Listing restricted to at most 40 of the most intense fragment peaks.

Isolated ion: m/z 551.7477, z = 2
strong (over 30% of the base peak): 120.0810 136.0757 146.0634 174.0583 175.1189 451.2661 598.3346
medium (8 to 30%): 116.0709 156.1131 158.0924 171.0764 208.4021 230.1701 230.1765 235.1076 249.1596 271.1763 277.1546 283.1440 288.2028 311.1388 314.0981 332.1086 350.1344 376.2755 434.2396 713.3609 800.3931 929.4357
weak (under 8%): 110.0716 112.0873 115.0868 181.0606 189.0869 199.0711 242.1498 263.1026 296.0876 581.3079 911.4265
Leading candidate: [+42.0106]-MESDFYLR
Confidence: 99%
Chemical formula: C49H71N11O16S
Theoretical neutral mass: 1101.4801 Da
Cleavages seen: 7 of 7
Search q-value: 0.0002
Measured neutral mass: 1101.481 Da
Order taken from the database: none
Matched peaks:
112.0873 → immonium R-NH3
120.0810 → immonium F
136.0757 → immonium Y
146.0634 → a1
158.0924 → y1-NH3
174.0583 → b1
175.1189 → y1
235.1076 → internal DF-CO
249.1596 → internal YL-CO
263.1026 → internal DF
271.1763 → y2-NH3
277.1546 → internal YL
283.1440 → internal FY-CO
288.2028 → y2
311.1388 → internal FY
314.0981 → internal ESD-H2O
332.1086 → internal ESD
350.1344 → internal SDF
434.2396 → y3-NH3
451.2661 → y3
581.3079 → y4-NH3
598.3346 → y4
713.3609 → y5
800.3931 → y6
911.4265 → y7-H2O
929.4357 → y7

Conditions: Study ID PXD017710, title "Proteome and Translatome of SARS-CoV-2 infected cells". Biological source: Homo sapiens. The sample: run type: fraction series; material: cells; fraction: 1. The digesting enzyme was trypsin. These are HCD spectra acquired on Q Exactive HF.